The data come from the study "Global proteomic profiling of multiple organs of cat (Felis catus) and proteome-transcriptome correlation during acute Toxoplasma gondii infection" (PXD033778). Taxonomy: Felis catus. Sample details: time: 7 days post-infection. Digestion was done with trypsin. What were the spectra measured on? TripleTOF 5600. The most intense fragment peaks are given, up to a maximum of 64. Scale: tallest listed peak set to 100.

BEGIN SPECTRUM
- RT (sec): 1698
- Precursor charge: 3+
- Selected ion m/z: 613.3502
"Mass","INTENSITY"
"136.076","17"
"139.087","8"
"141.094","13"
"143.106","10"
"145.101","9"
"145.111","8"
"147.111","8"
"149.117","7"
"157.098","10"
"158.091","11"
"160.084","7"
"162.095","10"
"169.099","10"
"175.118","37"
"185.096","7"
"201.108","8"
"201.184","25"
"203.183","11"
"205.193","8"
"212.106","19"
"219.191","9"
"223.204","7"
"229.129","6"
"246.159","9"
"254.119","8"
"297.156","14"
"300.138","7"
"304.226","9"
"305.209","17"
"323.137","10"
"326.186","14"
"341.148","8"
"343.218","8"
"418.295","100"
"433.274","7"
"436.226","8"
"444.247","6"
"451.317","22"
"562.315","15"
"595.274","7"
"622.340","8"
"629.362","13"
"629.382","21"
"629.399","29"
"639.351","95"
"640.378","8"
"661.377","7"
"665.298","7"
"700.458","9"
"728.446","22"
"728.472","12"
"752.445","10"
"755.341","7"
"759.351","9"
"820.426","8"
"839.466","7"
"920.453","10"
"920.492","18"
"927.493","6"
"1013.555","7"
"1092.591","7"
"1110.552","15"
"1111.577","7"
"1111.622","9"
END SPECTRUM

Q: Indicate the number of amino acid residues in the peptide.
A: Number of residues: 15.

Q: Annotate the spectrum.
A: y1 175.118, y2 246.159, y6 639.351, y7 752.445, y8 839.466, y10 1013.555, b1 418.295, b3 629.399, b4 728.472, y1-NH3 158.091, y2-NH3 229.129, y3-NH3 326.186, y6-NH3 622.340, y11-H2O 1092.591, PAQ internal 297.156

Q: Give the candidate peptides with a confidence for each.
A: [+304.2054]-LPNVPSSSLPAQPAR, firm

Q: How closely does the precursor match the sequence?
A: The deviation from the calculated m/z of 613.3528 is -4.2 ppm.

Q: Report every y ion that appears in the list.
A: y1, y2, y6, y7, y8 and y10.